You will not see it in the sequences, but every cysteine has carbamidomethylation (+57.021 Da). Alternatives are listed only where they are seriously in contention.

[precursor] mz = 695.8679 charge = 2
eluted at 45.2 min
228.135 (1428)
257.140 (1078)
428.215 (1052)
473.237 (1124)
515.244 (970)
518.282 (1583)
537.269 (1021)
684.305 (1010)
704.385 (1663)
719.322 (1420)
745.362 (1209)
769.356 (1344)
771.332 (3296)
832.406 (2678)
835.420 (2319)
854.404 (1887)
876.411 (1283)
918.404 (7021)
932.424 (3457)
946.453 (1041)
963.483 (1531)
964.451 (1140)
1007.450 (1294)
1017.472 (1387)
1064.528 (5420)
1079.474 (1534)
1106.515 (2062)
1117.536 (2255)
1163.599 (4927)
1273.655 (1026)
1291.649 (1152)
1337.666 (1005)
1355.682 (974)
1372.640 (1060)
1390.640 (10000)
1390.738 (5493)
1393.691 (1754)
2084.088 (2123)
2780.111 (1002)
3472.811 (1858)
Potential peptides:
1) VQVTQMSVELEK | 0.99
PTMs: none | Molecular formula: C59H103N15O21S | Calculated monoisotopic mass: 1389.7174 Da | Precursor error: +2.8 ppm | Bond coverage: 7 of 11 | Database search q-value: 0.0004 | Measured neutral mass: 1389.721 Da
What each peak is: 1064.53 y9, 1163.60 y10, 835.42 y7, 704.39 y6, 518.28 y4, 963.48 y8, 228.14 b2, 1291.65 y11, 473.24 y8-H2O 2+, 946.45 y8-NH3, 1273.66 y11-H2O
Likely co-fragmented peptide: ATSNVFSM[Oxidation]FDQK, charge 2, m/z 695.82; its peaks: 537.27 y4, 684.31 y5, 771.33 y6, 918.40 y7, 1017.47 y8

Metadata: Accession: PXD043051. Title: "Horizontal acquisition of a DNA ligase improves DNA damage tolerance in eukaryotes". In terms of species, the sample is from Adineta vaga. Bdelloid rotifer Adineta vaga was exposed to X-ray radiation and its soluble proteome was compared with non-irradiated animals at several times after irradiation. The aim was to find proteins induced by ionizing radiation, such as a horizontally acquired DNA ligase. The sample: material: whole animal soluble protein extract. Protease used: trypsin. Instrument of acquisition: timsTOF Pro.